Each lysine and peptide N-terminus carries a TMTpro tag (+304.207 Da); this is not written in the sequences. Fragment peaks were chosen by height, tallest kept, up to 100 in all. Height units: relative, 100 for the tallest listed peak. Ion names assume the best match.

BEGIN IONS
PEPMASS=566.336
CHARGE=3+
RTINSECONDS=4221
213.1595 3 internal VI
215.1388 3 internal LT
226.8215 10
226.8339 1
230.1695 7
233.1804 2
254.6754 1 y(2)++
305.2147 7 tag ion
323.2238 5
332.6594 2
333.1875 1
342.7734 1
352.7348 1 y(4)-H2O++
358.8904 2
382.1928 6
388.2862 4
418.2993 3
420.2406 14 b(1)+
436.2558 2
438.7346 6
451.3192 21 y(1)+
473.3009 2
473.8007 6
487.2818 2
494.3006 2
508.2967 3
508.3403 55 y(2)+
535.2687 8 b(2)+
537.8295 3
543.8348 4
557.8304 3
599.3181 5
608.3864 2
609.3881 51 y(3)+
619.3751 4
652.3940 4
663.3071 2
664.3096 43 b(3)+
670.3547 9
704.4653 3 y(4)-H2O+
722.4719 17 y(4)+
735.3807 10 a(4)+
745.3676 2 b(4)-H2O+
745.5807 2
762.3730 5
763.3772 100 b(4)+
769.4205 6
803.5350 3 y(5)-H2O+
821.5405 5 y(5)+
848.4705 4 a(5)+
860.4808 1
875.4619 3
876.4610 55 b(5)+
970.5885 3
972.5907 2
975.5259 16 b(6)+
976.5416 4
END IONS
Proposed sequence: DDEVIVLTGK, probability 99%
Calculated mass: 1695.9904 Da
Bonds covered: 9 of 9
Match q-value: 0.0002
Measured neutral mass: 1695.986 Da
Order not shown by the fragments: none

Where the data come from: The protein sample was treated with trypsin for digestion. Analysis was carried out on Orbitrap Fusion Lumos.